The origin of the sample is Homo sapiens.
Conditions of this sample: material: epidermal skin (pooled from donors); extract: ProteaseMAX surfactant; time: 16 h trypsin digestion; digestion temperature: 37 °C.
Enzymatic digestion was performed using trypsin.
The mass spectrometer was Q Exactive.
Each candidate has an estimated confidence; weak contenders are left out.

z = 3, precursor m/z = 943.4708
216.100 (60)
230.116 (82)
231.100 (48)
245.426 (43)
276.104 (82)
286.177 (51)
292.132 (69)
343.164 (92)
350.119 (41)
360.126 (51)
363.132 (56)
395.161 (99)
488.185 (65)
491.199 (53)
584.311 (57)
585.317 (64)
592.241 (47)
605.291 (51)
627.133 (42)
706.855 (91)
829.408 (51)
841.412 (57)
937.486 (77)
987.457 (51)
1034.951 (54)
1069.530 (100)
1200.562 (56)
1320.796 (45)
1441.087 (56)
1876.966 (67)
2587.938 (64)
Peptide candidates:
* LDNLQQEIDFLTALYQAELSQM(+15.99)QT	low, 60%
* none of these	low, 40%
Assignments: y2-H2O 230.116, y2-NH3 231.100, internal LTA 286.177, b3 343.164, y3 395.161, internal SQM(+15.99)Q 491.199, b5 584.311, y5-H2O 592.241, b7 841.412, b8-NH3 937.486, b9 1069.530